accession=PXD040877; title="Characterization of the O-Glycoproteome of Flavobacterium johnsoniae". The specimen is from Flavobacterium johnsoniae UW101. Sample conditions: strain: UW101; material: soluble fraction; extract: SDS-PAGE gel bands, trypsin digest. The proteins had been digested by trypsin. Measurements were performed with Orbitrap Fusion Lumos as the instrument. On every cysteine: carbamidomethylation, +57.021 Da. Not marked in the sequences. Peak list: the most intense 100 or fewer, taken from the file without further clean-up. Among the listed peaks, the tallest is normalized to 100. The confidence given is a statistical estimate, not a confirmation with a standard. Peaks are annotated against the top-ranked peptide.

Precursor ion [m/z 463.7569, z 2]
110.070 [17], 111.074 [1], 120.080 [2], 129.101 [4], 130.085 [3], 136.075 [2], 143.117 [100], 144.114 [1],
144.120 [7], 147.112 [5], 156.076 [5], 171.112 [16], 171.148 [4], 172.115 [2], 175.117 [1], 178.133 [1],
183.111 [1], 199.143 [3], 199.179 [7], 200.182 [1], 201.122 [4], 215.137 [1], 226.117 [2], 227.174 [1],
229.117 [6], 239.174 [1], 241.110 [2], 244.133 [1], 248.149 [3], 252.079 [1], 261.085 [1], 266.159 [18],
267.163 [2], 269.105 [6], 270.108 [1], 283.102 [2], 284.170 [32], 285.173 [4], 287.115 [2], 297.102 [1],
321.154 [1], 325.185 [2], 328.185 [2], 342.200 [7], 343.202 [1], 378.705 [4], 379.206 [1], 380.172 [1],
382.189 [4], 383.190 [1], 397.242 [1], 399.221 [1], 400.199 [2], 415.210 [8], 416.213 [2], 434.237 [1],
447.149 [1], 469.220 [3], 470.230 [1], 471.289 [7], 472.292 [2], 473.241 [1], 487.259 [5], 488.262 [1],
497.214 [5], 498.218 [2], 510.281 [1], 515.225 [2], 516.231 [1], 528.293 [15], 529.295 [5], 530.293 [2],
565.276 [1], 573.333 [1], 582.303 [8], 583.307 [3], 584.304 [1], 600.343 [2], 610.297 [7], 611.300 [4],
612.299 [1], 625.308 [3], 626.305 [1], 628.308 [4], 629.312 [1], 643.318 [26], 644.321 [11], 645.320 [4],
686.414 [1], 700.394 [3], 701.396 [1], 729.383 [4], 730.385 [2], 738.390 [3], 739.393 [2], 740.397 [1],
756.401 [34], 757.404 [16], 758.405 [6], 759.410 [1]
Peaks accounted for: 147.112 is y_1, 284.170 is y_2, 415.210 is y_3, 528.293 is y_4, 643.318 is y_5, 756.401 is y_6, 378.705 is y_6(2+), 171.112 is b_2, 399.221 is b_4, 129.101 is y_1-H2O, 130.085 is y_1-NH3, 266.159 is y_2-H2O, 510.281 is y_4-H2O, 625.308 is y_5-H2O, 738.390 is y_6-H2O, 143.117 is a_2, 199.179 is int(IL-CO), 201.122 is int(LD-CO), 227.174 is int(IL), 229.117 is int(LD), 241.110 is int(MH-CO), 269.105 is int(MH), 342.200 is int(ILD), 382.189 is int(LMH), 473.241 is int(LDLM), 497.214 is int(DLMH), 110.070 is imm H, 111.074 is imm H M+1, 144.120 is a_2 M+1, 172.115 is b_2 M+1, 200.182 is int(IL-CO) M+1, 267.163 is y_2-H2O M+1, 270.108 is int(MH) M+1, 285.173 is y_2 M+1, 343.202 is int(ILD) M+1, 379.206 is y_6(2+) M+1, 383.190 is int(LMH) M+1, 416.213 is y_3 M+1, 498.218 is int(DLMH) M+1, 529.295 is y_4 M+1, 644.321 is y_5 M+1, 645.320 is y_5 M+2, 739.393 is y_6-H2O M+1, 740.397 is y_6-H2O M+2, 757.404 is y_6 M+1, 758.405 is y_6 M+2, 759.410 is y_6 M+3
Peptide: GILDLMHK
ID confidence: 0.99
Error: -6.8 ppm
Explained intensity: 78%
Bond coverage: 6 of 7
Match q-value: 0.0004
Taxon: Flavobacterium johnsoniae
Neutral mass: 925.499 Da
Order not fixed by the main ion series: G1-I2